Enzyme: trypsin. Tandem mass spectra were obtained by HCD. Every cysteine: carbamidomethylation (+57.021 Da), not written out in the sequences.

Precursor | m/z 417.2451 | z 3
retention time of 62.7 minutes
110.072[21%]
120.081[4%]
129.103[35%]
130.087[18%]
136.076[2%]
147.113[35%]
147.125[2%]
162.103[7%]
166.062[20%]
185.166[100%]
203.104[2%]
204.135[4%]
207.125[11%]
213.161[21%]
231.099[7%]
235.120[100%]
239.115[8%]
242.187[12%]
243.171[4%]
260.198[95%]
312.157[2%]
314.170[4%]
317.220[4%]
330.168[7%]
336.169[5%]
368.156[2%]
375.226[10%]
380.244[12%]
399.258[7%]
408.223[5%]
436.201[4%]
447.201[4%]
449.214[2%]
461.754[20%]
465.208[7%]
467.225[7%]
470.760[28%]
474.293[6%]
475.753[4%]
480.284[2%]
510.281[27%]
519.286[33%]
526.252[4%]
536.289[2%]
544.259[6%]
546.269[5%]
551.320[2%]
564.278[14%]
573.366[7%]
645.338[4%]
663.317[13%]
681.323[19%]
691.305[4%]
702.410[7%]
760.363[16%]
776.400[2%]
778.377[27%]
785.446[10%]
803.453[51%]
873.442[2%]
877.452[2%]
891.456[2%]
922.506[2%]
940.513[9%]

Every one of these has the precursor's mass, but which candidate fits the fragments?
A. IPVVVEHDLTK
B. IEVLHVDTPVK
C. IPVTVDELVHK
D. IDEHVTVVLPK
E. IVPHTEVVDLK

Selected: E, IVPHTEVVDLK.

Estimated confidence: confident, 99%
Fragment assignments: 110.072 (imm H); 129.103 (y1-H2O); 130.087 (y1-NH3); 147.113 (y1); 185.166 (a2); 203.104 (TE-CO internal); 207.125 (PH-CO internal); 213.161 (b2); 231.099 (TE internal); 235.120 (PH internal); 239.115 (HT internal); 242.187 (y2-H2O); 243.171 (y2-NH3); 260.198 (y2); 312.157 (TEV-H2O internal); 314.170 (VVD internal); 330.168 (TEV internal); 336.169 (PHT internal); 368.156 (HTE internal); 375.226 (y3); 461.754 (y8-H2O++); 465.208 (PHTE internal); 467.225 (HTEV internal); 470.760 (y8++); 474.293 (y4); 510.281 (y9-H2O++); 519.286 (y9++); 564.278 (PHTEV internal); 573.366 (y5); 702.410 (y6); 785.446 (y7-H2O); 803.453 (y7); 922.506 (y8-H2O); 940.513 (y8)